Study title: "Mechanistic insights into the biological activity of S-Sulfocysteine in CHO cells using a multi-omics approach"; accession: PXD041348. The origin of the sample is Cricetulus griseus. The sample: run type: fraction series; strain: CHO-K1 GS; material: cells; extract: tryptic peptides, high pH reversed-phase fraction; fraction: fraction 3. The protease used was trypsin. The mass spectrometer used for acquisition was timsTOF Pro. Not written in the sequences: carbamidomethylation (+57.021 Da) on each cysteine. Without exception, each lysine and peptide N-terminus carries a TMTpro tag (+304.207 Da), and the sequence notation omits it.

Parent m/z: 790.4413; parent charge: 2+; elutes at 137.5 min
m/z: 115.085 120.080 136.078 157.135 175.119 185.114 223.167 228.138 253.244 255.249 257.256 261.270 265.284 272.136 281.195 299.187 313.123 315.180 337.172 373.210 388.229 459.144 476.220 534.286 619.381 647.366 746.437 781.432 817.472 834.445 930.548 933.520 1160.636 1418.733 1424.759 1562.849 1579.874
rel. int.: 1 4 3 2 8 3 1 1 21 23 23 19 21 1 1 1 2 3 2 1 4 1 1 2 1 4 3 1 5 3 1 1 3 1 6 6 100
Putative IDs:
- DNLVAIFDVNR, 99%
Modified residues: only the fixed ones | Elemental formula: C64[13C]7H115N17[15N]2O21 | Error: -0.6 ppm | Share of listed intensity explained: 50% | Backbone bonds with an ion: 8 of 10 | Neutral mass: 1578.868 Da | Specificity: one end was not made by the enzyme | Stretches of unproven order: F7-D8, V9-N10
Peak identities:
y1	175.119
y3	388.229
y7	834.445
y8	933.520
y10	1160.636
b2	534.286
b3	647.366
b4	746.437
b5	817.472
b6	930.548
y2-NH3	272.136
a3	619.381
prec-H2O++	781.432
prec	1579.874
imm(F)	120.080